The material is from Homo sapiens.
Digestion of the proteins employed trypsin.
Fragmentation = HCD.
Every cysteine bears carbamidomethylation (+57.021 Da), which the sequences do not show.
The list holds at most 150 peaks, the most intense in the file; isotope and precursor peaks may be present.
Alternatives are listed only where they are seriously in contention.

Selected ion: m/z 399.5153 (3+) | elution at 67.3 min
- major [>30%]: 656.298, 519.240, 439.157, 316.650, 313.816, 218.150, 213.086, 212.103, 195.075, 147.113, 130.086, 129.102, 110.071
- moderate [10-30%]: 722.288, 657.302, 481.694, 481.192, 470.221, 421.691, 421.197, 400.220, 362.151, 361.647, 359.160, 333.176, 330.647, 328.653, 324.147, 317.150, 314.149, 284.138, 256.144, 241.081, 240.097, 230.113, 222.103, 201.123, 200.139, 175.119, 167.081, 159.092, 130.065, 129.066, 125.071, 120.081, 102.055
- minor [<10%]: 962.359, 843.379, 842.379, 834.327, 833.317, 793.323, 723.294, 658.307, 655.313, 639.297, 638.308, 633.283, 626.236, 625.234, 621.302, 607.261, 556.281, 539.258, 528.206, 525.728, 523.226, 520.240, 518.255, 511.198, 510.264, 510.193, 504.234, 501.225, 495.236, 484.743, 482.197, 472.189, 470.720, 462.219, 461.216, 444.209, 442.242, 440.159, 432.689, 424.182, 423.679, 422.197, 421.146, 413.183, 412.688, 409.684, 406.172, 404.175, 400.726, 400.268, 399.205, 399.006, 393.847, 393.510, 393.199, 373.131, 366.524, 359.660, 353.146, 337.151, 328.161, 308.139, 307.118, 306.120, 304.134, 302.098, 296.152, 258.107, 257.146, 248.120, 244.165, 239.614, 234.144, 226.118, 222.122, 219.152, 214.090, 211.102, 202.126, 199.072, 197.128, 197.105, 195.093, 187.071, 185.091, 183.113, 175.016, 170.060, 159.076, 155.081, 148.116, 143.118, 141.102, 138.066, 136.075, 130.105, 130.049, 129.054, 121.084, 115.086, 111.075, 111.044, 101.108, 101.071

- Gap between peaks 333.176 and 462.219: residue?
  The gap amounts to 129.043; the matching residue is glutamate (E) at residue mass 129.043.

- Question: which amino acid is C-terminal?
  The residue is lysine (K).

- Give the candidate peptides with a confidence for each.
  1) QEPWHGEN(+0.98)AK | 99%

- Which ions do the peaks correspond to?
  a1 = 101.071; immonium K = 101.108; immonium E = 102.055; immonium H = 110.071; immonium H M+1 = 111.075; y1-H2O = 129.102; y1-NH3 = 130.086; y1 = 147.113; y1 M+1 = 148.116; internal-GE-CO = 159.076; immonium W = 159.092; internal-GE = 187.071; y2-H2O = 200.139; y2-NH3 = 201.123; y2-NH3 M+1 = 202.126; y2 = 218.150; y2 M+1 = 219.152; a2 = 230.113; b2-H2O = 240.097; b2-NH3 = 241.081; internal-PW-CO = 256.144; internal-PW-CO M+1 = 257.146; b2 = 258.107; internal-PW = 284.138; internal-WH-CO = 296.152; internal-GEN(+0.98) = 302.098; y8 3+ = 313.816; y8 3+ M+1 = 314.149; internal-WH = 324.147; y6 2+ = 328.653; b5-H2O 2+ = 330.647; y3 = 333.176; b3-H2O = 337.151; b6-H2O 2+ = 359.160; b6-H2O 2+ M+1 = 359.660; prec-H2O 3+ = 393.510; prec-H2O 3+ M+1 = 393.847; y7-H2O 2+ = 412.688; y7-NH3 2+ = 413.183; internal-PWH = 421.197; y7 2+ = 421.691; internal-PWH M+1 = 422.197; b7-H2O 2+ = 423.679; b7-H2O 2+ M+1 = 424.182; b7 2+ = 432.689; internal-HGEN(+0.98) = 439.157; internal-HGEN(+0.98) M+1 = 440.159; y4-H2O = 444.209; y8-H2O 2+ = 461.216; y4 = 462.219; y8 2+ = 470.221; y8 2+ M+1 = 470.720; b8-H2O 2+ = 481.192; b8-H2O 2+ M+1 = 481.694; b8-H2O 2+ M+2 = 482.197; y5-H2O = 501.225; y5 = 519.240; y5 M+1 = 520.240; b4-H2O = 523.226; internal-PWHGE = 607.261; y6 = 656.298; y6 M+1 = 657.302; y6 M+2 = 658.307; internal-PWHGEN(+0.98) = 722.288; internal-PWHGEN(+0.98) M+1 = 723.294; y7 = 842.379; y7 M+1 = 843.379; b8-NH3 = 962.359